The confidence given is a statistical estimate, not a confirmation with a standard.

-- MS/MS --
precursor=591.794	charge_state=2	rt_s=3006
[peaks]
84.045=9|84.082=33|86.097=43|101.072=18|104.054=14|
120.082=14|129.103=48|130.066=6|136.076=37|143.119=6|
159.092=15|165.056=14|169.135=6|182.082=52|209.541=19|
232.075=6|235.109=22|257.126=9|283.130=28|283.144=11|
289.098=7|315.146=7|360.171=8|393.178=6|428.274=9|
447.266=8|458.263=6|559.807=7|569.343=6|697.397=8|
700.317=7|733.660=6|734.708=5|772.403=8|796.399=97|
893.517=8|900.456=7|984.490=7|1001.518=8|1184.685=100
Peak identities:
| m/z | ion |
|---|---|
| 84.045 | immonium E-H2O |
| 84.082 | immonium K-NH3 |
| 101.072 | immonium Q |
| 136.076 | immonium Y |
| 159.092 | immonium W |
| 182.082 | y1 |
| 283.130 | y2 |
| 393.178 | y3-H2O |
| 458.263 | b4 |
| 772.403 | b6 |
| 900.456 | b7 |
| 984.490 | b8-NH3 |
Top hit: KVTEWQQTY
Confidence: 0.99
Alternative assignments: none in contention
Molecular formula: C54H79N13O17 | Protein: Junction plakoglobin (JUP, P14923) | Taxon: Homo sapiens

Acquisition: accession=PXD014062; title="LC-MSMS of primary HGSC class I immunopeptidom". organism=Homo sapiens. Tumor homogenized in CHAPS lysis buffer; MHC class I peptides immunoprecipitated with W6/32 antibody beads, dried; nano-LC C18 56-min gradient on Q Exactive HF, data-dependent top-20 MS/MS. Experimental condition: material: ovarian tumor tissue; clinical group: high-grade serous ovarian carcinoma; extract: MHC class I immunoprecipitated peptides (W6/32). No protease step here; the peptides were measured undigested. Spectrometer: Q Exactive HF.